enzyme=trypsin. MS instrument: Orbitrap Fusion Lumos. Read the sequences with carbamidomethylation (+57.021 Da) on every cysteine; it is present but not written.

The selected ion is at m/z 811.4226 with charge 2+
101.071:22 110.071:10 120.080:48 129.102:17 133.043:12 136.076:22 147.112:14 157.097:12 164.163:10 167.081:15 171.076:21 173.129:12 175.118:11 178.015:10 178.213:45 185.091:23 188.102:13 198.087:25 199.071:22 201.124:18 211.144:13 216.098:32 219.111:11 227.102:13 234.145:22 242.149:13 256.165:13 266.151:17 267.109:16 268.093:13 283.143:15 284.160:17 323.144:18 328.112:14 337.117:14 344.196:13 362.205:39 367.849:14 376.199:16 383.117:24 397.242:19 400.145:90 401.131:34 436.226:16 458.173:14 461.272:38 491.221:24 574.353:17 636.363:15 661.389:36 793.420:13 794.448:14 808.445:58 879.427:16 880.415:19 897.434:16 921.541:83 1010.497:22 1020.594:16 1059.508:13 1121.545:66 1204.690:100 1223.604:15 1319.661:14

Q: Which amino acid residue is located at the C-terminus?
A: Lysine (K).

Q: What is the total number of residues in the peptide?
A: 15 residues long.

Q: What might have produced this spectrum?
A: QSSDPSVLFSLVQSK
P(correct): 0.99
Other contenders: nothing close

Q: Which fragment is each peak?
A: 1204.690 -> y11+, 400.145 -> b4-H2O+, 921.541 -> y8+, 808.445 -> y7+, 120.080 -> immonium F, 362.205 -> y3+, 461.272 -> y4+, 661.389 -> y6+, 401.131 -> b4-NH3+, 216.098 -> b2+, 198.087 -> b2-H2O+, 185.091 -> internal PS, 199.071 -> b2-NH3+, 101.071 -> a1+, 234.145 -> y2+, 397.242 -> internal PSVL, 201.124 -> internal SL, 129.102 -> y1-H2O+, 574.353 -> y5+, 266.151 -> internal PSV-H2O, 284.160 -> internal PSV, 1020.594 -> y9+, 167.081 -> internal PS-H2O, 147.112 -> y1+, 344.196 -> y3-H2O+, 188.102 -> a2+, 157.097 -> internal PS-CO, 173.129 -> internal SL-CO

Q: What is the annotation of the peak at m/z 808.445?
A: m/z 808.445 is identified as y7+, representing the last 7 residues (FSLVQSK), charge 1+.

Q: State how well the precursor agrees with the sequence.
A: The mass error is -3.2 ppm, as the calculated m/z is 811.4252.